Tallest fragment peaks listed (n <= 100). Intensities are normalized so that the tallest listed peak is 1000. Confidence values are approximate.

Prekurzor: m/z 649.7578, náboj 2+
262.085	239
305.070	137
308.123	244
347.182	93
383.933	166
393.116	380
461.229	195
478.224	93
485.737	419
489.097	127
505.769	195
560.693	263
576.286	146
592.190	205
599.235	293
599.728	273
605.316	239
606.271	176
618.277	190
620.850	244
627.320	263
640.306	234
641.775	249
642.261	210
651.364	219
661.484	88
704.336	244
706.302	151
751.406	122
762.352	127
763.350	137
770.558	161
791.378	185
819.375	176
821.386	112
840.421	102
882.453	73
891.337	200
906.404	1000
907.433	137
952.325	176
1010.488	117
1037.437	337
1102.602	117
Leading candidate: TC(+57.02)MSDEEVEAK
Estimated confidence: very high
Modifications: carbamidomethylation on C2
Molecular formula: C50H83N13O23S2
Monoisotopic mass: 1297.5166 Da
Mass error: -12.0 ppm
Matched intensity: 31%
Precursor neutral mass: 1297.501 Da
Stretches of unproven order: E6-V8, E9-K11
Labelled peaks: {"y6": 704.336, "y7": 819.375, "y8": 906.404, "y9": 1037.437, "y10^2": 599.235, "b2": 262.085, "b3": 393.116, "b8": 952.325}

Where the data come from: Protein digestion was performed with trypsin.